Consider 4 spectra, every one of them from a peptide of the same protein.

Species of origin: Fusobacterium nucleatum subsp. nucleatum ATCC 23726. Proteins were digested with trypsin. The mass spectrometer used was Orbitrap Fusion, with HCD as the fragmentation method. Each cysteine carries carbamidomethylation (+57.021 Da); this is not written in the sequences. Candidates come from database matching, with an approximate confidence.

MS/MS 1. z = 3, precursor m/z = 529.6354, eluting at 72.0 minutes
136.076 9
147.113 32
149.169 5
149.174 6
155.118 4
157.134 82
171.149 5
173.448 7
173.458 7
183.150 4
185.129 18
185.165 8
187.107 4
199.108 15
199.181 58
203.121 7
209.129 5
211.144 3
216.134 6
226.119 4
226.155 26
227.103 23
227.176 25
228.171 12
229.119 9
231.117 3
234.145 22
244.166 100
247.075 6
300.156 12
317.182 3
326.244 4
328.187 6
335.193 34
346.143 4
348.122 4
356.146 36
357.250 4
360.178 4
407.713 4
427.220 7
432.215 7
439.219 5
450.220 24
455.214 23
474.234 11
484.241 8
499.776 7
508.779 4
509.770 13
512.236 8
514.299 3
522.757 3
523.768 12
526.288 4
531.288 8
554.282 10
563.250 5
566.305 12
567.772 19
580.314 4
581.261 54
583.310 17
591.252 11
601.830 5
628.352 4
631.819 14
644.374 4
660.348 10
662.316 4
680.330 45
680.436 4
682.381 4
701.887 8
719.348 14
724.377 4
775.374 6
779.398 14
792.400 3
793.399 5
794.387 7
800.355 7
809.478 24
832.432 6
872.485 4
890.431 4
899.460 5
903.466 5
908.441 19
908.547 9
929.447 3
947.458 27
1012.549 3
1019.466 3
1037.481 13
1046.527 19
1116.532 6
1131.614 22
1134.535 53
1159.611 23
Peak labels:
- 147.11: y1+
- 157.13: a2+
- 185.13: b2+
- 226.16: y2-H2O+
- 244.17: y2+
- 328.19: int LDV
- 357.25: y3+
- 499.78: b9-H2O++
- 508.78: b9++
- 628.35: y11++
- 660.35: b6+
- 701.89: y12++
- 775.37: b7+
- 903.47: b8+
First choice: AIFGRDDKLDVIPK, almost certain, 99%

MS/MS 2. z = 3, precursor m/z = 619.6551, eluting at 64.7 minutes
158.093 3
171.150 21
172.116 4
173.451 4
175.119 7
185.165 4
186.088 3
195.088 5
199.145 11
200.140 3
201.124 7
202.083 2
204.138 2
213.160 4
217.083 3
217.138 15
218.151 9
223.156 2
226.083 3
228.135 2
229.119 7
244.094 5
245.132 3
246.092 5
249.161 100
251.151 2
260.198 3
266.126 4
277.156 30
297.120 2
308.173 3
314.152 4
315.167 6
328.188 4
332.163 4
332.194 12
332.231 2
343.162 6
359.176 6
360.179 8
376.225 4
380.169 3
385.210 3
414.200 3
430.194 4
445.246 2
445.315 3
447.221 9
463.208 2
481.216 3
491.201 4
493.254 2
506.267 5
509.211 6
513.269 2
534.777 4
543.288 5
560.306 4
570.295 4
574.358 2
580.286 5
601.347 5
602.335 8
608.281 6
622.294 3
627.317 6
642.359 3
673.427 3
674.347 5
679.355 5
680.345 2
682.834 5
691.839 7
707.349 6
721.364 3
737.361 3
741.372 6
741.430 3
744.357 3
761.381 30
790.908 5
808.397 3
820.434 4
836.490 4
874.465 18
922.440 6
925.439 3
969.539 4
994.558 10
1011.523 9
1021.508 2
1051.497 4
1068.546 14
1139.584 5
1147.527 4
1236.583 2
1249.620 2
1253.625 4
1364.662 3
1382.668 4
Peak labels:
- 158.09: int NA-CO
- 171.15: int VV-CO
- 185.17: int IV-CO
- 186.09: int NA
- 195.09: int GH
- 199.15: int VV
- 200.14: y2-H2O+
- 201.12: y2-NH3+
- 202.08: int SN
- 213.16: int IV
- 218.15: y2+
- 223.16: int HI-CO
- 226.08: int EN-H2O
- 228.14: int NL
- 229.12: int VE
- 244.09: int EN
- 249.16: a2+
- 251.15: int HI
- 266.13: int AGH
- 277.16: b2+
- 308.17: int GHI
- 315.17: y3-NH3+
- 328.19: int VVE
- 332.19: y3+
- 343.16: int VEN
- 376.23: b3+
- 380.17: int NAGH
- 414.20: int VENA
- 430.19: y4-NH3+
- 447.22: y4+
- 506.27: y9++
- 534.78: y10++
- 560.31: y5+
- 570.30: y11++
- 627.32: y12++
- 674.35: y6+
- 682.83: y13-H2O++
- 691.84: y13++
- 741.37: y14++
- 744.36: y7-NH3+
- 761.38: y7+
- 790.91: y15++
- 874.47: y8+
- 1011.52: y9+
- 1068.55: y10+
- 1139.58: y11+
- 1253.63: y12+
- 1364.66: y13-H2O+
- 1382.67: y13+
First choice: YIVVENAGHISNLDNAK, almost certain, 99%
Apparently also in the isolation window: MLSAYVEIGKK, 2+, precursor 619.85. Ions: b2+ 245.13, b3+ 332.16, y3+ 332.23, y4+ 445.32, y5+ 574.36, y6+ 673.43, y7+ 836.49, y9+ 994.56

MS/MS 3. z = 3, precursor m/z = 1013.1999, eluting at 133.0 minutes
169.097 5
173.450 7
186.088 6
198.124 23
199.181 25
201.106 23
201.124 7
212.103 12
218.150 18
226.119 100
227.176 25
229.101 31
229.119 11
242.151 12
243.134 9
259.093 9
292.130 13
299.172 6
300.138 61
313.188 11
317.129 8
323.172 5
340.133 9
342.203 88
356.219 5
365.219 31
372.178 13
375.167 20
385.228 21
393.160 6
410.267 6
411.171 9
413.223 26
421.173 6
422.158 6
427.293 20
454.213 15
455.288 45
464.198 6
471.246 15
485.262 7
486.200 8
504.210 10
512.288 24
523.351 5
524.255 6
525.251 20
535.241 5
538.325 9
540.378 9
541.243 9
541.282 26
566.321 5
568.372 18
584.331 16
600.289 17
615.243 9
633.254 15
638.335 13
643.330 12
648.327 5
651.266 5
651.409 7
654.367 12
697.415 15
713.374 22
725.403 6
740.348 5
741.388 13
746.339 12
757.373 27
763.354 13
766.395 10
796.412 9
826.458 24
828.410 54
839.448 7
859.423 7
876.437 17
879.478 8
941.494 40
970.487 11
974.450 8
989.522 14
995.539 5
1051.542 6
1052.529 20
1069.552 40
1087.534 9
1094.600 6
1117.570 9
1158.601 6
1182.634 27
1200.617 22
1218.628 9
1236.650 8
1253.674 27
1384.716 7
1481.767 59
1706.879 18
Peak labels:
- 186.09: int AN
- 198.12: int PQ-CO
- 199.18: a2+
- 201.11: int PM-CO
- 201.12: y2-NH3+
- 218.15: y2+
- 226.12: int PQ
- 227.18: b2+
- 229.10: int PM
- 229.12: int LD
- 242.15: int IQ
- 243.13: int IE
- 259.09: int EE
- 292.13: int YQ
- 299.17: int IAN
- 300.14: int PMA
- 313.19: int AIQ
- 317.13: int ANM
- 323.17: int PQP
- 342.20: b3+
- 356.22: int LIE
- 365.22: y3+
- 372.18: int IEE
- 393.16: int NMF
- 413.22: int PMAI
- 421.17: int EYQ
- 422.16: int EEY
- 427.29: a4+
- 454.21: int PQPM
- 455.29: b4+
- 464.20: int ANMF
- 471.25: y8++
- 485.26: int LIEE
- 512.29: y4+
- 525.25: int PQPMA
- 535.24: int IEEY
- 540.38: a5+
- 541.28: int PMAIQ
- 568.37: b5+
- 638.34: int PQPMAI
- 643.33: y5+
- 654.37: int PMAIQI
- 697.42: b6+
- 740.35: y6-NH3+
- 741.39: y13++
- 757.37: y6+
- 826.46: b7+
- 828.41: y7+
- 941.49: y8+
- 989.52: b8+
- 1052.53: y9-NH3+
- 1069.55: y9+
- 1117.57: b9+
- 1182.63: y10+
- 1200.62: b10-H2O+
- 1218.63: b10+
- 1236.65: y11-NH3+
- 1253.67: y11+
- 1384.72: y12+
- 1481.77: y13+
- 1706.88: y15+
First choice: LLDLIEEYQTIPQPMAIQIANMFFAK, almost certain, 99%

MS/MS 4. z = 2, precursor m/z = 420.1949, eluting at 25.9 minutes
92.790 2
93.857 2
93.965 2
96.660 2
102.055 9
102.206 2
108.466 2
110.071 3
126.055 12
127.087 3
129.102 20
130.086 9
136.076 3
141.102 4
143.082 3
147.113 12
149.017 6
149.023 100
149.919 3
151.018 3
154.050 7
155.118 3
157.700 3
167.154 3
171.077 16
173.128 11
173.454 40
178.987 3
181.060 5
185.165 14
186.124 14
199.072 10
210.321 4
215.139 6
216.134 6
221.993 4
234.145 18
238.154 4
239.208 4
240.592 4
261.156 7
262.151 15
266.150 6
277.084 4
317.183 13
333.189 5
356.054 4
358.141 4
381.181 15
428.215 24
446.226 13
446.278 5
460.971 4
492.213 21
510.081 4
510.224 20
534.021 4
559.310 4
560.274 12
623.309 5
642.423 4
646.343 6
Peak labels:
- 102.06: a1+
- 129.10: y1-H2O+
- 130.09: y1-NH3+
- 147.11: y1+
- 199.07: b2-H2O+
- 216.13: y2-H2O+
- 234.15: y2+
- 317.18: y3-CH4SO+
- 381.18: y3+
- 446.23: y4-CH4SO+
- 492.21: y4-H2O+
- 510.22: y4+
- 559.31: y5-CH4SO+
- 623.31: y5+
- 646.34: y6-CH4SO+
First choice: ESLEM(ox)SK, almost certain, 99%

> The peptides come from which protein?
Hydrolase, alpha/beta domain protein (HMPREF0397_0973, D5RCN8).

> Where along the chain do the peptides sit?
LLDLIEEYQTIPQPMAIQIANMFFAK (127-152), AIFGRDDKLDVIPK (186-199), ESLEMSK (219-225), YIVVENAGHISNLDNAK (232-248).

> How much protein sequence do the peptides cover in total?
64 of its 260 residues (25%).